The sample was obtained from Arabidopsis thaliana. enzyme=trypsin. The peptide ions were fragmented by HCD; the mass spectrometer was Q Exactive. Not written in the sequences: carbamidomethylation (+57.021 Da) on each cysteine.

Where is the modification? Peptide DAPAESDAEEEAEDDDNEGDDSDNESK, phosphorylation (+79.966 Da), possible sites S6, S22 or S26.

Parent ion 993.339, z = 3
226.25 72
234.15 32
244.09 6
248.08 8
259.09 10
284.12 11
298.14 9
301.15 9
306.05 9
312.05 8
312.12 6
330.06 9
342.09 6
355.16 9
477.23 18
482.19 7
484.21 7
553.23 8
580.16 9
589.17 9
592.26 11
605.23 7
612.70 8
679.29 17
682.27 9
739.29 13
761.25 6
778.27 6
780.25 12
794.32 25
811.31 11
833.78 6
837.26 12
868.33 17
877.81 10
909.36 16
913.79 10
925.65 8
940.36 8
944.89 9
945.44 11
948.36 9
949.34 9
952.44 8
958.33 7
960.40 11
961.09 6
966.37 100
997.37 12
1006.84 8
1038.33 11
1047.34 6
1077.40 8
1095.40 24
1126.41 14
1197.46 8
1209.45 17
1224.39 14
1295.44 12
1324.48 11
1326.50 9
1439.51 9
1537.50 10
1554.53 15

The site is S6: DAPAES(+79.97)DAEEEAEDDDNEGDDSDNESK. Placement on S6 fits y7 at 794.32, y9 at 966.37 and y10 at 1095.40; placement on S22 does not. y2 at 234.15, y7 at 794.32 and y9 at 966.37: consistent with S6, not with S26.

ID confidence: 0.99
Fragment ions: 234.15 y2 | 244.09 int NE | 259.09 int EE | 284.12 b3 | 298.14 int PAE | 355.16 b4 | 477.23 y4 | 484.21 b5 | 553.23 b6-H3PO4 | 580.16 int PAES(+79.97)D | 592.26 y5 | 605.23 y11²⁺ | 679.29 y6 | 739.29 b8-H3PO4 | 794.32 y7 | 833.78 y15-NH3²⁺ | 837.26 b8 | 868.33 b9-H3PO4 | 877.81 y16²⁺ | 909.36 y8 | 948.36 y9-H2O | 949.34 y9-NH3 | 966.37 y9 | 997.37 b10-H3PO4 | 1077.40 y10-H2O | 1095.40 y10 | 1126.41 b11-H3PO4 | 1197.46 b12-H3PO4 | 1209.45 y11 | 1224.39 b11 | 1295.44 b12 | 1324.48 y12 | 1326.50 b13-H3PO4 | 1439.51 y13 | 1537.50 y14-NH3 | 1554.53 y14